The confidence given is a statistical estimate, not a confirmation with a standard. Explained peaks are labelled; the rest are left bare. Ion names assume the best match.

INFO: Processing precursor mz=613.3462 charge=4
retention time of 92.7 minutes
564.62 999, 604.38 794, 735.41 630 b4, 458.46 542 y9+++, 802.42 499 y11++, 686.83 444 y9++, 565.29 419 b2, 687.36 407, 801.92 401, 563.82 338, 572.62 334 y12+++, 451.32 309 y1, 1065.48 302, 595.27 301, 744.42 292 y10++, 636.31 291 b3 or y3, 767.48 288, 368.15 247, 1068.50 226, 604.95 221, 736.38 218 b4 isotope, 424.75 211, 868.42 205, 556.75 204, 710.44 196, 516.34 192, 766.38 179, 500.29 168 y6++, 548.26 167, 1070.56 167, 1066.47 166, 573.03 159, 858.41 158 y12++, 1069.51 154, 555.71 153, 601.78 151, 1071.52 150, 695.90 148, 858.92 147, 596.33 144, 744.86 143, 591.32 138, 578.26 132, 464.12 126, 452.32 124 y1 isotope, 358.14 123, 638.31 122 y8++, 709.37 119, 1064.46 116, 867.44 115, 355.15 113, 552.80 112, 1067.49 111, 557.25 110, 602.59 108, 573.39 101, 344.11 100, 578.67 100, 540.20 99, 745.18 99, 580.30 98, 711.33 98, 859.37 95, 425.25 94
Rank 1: [+304.2071]-MEAVLDDPYILIHQGK[+304.2071] (99%)
Mods: a TMTpro tag on the N-terminus and a TMTpro tag on K16
Monoisotopic mass: 2449.3536 Da
Mass error: +0.8 ppm
Backbone bonds with an ion: 8 of 15
Precursor neutral mass: 2449.356 Da

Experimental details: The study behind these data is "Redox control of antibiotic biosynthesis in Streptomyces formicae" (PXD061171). Species: Streptomyces formicae. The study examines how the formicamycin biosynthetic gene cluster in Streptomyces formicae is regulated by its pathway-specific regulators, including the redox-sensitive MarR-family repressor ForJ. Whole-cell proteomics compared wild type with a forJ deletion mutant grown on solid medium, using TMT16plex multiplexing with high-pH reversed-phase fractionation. Recorded for this sample: material: whole-cell biomass; medium: SFM agar; time: 5 days growth. The protease used was trypsin. The mass spectrometer used was Orbitrap Eclipse, with CID as the fragmentation method. Fragment masses are of low resolution, good to about 0.5 m/z.